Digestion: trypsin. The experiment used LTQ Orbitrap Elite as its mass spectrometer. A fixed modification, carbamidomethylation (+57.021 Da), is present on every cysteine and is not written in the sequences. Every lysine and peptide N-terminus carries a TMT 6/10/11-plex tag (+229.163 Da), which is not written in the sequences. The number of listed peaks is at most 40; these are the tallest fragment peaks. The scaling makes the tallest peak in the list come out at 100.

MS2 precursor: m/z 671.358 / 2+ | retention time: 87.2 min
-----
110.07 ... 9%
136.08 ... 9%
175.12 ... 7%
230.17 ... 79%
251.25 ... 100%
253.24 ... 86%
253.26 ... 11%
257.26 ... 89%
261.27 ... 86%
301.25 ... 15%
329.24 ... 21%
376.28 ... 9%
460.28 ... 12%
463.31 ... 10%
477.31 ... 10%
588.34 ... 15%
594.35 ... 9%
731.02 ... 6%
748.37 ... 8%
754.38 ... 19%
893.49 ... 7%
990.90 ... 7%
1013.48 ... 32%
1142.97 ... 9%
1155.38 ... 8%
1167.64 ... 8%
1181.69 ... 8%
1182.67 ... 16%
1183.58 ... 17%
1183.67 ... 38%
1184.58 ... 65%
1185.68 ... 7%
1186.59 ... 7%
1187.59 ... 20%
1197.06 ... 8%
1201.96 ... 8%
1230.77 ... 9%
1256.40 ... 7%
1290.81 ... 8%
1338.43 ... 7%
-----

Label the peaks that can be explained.
y(1): 376.28
y(2): 463.31
y(3): 594.35
y(4): 754.38
y(6): 1013.48
b(1): 329.24
b(2): 460.28
b(3): 588.34
b(4): 748.37
a(1): 301.25
intact tag: 230.17

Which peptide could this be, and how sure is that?
- VMQCMSK: secure

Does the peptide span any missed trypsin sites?
No site was missed.